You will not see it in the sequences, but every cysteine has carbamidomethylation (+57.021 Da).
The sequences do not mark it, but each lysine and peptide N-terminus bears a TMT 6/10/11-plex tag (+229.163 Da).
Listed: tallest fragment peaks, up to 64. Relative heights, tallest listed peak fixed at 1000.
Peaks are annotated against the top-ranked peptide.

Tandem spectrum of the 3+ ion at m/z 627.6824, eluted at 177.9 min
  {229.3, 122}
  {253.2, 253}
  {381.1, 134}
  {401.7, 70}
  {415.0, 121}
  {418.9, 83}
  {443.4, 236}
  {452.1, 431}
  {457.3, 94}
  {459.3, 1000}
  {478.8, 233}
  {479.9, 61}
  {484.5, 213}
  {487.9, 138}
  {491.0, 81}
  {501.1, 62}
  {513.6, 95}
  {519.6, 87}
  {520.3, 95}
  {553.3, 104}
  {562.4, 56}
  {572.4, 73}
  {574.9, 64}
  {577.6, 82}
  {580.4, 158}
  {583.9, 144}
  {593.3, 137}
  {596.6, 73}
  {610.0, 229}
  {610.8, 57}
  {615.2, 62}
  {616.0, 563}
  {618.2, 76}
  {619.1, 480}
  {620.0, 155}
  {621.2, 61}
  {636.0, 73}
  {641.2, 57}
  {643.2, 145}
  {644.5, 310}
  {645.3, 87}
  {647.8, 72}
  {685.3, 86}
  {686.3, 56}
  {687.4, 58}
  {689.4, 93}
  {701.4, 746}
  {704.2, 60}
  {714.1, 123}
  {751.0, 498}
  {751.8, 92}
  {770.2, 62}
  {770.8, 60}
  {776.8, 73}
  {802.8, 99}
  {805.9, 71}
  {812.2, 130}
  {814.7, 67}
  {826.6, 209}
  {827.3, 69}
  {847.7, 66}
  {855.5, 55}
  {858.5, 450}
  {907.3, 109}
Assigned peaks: y2 = 253.2, y3 = 381.1, y5 = 593.3, y8 = 907.3, b4 = 689.4, b7^2+ = 487.9, b9^2+ = 580.4, b11^2+ = 701.4, b12^2+ = 751.0, b14^2+ = 858.5, b7-H2O^2+ = 478.8
Candidates:
- ALQFLTANAEIVQSF (90%)
Molecular formula: C84[13C]4H138N19[15N]O25; Monoisotopic mass: 1880.0247 Da; Intensity explained: 29%; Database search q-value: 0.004; Source protein: Coatomer subunit beta (PAPYR_2611, A0ABQ8US33); Position in protein: 190-204; Measured neutral mass: 1880.025 Da; Specificity: one end was not made by the enzyme; Order not shown by the fragments: A1-F4, L5-A7, N8-A9

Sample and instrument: Organism of origin: Paratrimastix pyriformis. The protease here was trypsin. The instrument was Orbitrap Fusion, and the fragmentation method was CID. Fragment masses are of low resolution, good to about 0.5 m/z.